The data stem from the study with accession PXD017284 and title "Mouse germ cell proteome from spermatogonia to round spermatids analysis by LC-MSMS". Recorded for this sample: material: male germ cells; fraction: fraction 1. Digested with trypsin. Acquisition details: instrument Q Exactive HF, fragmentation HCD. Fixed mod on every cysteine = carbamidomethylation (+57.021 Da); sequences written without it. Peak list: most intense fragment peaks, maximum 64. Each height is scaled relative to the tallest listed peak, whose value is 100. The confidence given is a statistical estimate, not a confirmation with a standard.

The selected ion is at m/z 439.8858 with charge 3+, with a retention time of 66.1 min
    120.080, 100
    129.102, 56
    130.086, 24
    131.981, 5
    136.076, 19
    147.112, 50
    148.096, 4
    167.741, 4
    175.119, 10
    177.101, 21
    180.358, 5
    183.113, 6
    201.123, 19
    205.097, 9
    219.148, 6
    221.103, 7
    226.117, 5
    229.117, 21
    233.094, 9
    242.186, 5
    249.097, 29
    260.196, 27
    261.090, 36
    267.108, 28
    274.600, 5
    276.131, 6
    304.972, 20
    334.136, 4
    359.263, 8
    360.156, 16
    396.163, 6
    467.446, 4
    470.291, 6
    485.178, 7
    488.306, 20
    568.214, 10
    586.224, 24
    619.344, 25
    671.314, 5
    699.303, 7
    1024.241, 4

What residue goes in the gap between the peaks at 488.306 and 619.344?
The gap comes to 131.038. The residue that fits is methionine (M), residue mass 131.040.

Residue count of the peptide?
It has 11 residues.

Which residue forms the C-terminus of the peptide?
Lysine [K].

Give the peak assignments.
147.112,y1+ +K
260.196,y2+ +L
359.263,y3+ +V
488.306,y4+ +E
619.344,y5+ +M
267.108,b2+ +EH
586.224,b5+ +FDG
699.303,b6+ +I
129.102,y1-H2O+
130.086,y1-NH3+
242.186,y2-H2O+
470.291,y4-H2O+
249.097,b2-H2O+
396.163,b3-H2O+
568.214,b5-H2O+
671.314,a6+
201.123,int EV-CO
229.117,int EV
233.094,int ME-CO
261.090,int ME
360.156,int MEV
120.080,immonium F

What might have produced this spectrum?
EHFDGIMEVLK 99%

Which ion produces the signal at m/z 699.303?
Assignment for m/z 699.303: b6+, i.e. the first 6 residues (EHFDGI), charge 1+.

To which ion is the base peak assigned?
m/z 120.080 is labelled immonium F, which refers to the immonium ion of phenylalanine.